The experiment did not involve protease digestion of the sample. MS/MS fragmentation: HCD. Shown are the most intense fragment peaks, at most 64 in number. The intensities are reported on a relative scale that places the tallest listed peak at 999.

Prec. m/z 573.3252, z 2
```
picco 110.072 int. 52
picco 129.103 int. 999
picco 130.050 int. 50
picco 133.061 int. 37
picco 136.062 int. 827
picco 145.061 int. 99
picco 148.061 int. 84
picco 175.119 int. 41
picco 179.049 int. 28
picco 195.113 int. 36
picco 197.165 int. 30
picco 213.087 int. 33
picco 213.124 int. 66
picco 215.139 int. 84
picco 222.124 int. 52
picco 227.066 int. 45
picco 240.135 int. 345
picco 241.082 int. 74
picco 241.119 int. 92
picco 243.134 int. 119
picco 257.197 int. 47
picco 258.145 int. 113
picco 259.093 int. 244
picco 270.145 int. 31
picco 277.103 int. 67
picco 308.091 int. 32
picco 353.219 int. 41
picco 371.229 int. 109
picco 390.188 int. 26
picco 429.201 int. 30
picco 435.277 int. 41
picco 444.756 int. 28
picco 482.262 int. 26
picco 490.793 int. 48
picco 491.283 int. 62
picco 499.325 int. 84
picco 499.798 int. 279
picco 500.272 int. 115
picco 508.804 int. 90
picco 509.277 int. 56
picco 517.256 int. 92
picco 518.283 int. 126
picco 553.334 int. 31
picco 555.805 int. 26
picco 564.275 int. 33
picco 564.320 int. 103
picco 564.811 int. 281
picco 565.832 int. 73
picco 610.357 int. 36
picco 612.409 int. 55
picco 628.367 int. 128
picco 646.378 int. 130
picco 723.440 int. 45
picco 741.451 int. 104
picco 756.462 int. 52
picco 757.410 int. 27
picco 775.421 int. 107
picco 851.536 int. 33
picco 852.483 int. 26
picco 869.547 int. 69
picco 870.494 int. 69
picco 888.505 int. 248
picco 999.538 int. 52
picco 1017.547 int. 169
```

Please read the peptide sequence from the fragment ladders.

Precursor at m/z 573.3252 and 2+, hence neutral mass 1144.636 Da.

Series: y; read from: C-terminus; start: water plus a proton (19.018):
y1 148.061: +129.043 = E
y2 277.103: +129.042 = E
y3 390.188: +113.085 = L/I
y4 518.283: +128.095 = K
y5 646.378: +128.095 = K
y6 775.421: +129.043 = E
y7 888.505: +113.084 = L/I
y8 1017.547: +129.042 = E
Difference between MH+ and the last y ion: 128.10 = K

The b ladder begins at 1.007 (a proton) and is read from the N-terminus:
b2 258.145: +257.138 = tentatively E + K, or R + T, order unknown
b3 371.229: +113.084 = L/I
b4 500.272: +129.043 = E
b5 628.367: +128.095 = K
b6 756.462: +128.095 = K
b7 869.547: +113.085 = L/I
Remainder from the last b ion to MH+ minus water: 258.09 = a mass that would fit E + E

The match is the peptide KEIEKKLEE. Its calculated mass is 1144.634 Da. Note that the steps do not separate L from I.

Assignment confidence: 99%
Fragment ions: 130.05 y1-18, 148.06 y1, 215.14 int(EI-28), 240.14 b2-18, 241.12 b2-17, 243.13 int(EI), 257.20 int(KK), 258.15 b2, 259.09 y2-18, 277.10 y2, 353.22 b3-18, 371.23 b3, 390.19 y3, 435.28 b7^2+, 444.76 y7^2+, 482.26 b4-18, 490.79 b8-18^2+, 491.28 b8-17^2+, 499.33 int(IEKK), 499.80 b8^2+, 500.27 b4, 509.28 y8^2+, 518.28 y4, 564.32 precursor-18^2+, 564.81 precursor-17^2+, 610.36 b5-18, 628.37 b5, 646.38 y5, 756.46 b6, 757.41 y6-18, 775.42 y6, 851.54 b7-18, 869.55 b7, 870.49 y7-18, 888.51 y7, 999.54 y8-18, 1017.55 y8